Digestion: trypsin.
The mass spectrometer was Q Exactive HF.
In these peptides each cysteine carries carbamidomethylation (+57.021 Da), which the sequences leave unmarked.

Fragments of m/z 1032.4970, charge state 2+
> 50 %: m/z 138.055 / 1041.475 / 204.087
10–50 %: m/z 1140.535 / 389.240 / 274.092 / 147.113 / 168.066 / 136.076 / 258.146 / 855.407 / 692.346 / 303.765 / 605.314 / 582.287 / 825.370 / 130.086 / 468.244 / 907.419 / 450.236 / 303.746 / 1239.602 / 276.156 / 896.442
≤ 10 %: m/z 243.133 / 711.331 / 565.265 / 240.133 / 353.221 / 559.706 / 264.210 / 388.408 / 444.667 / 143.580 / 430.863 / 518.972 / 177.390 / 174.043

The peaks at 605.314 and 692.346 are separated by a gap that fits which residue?
The residue mass of serine (S) is 87.032, which matches the gap of 87.032.

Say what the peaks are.
147.11 (y1); 276.16 (y2); 389.24 (y3); 605.31 (y5); 692.35 (y6); 855.41 (y7); 1041.48 (y9); 1140.54 (y10); 1239.60 (y11); 353.22 (b3); 468.24 (b4); 582.29 (b5); 711.33 (b6); 825.37 (b7); 130.09 (y1-NH3); 258.15 (y2-H2O); 450.24 (b4-H2O); 565.27 (b5-NH3); 907.42 (b8-NH3); 243.13 (internal EL); 136.08 (Imm-Y)

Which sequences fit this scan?
[-17.0265]-QLKDNENVVGEYSSELEK [0.99]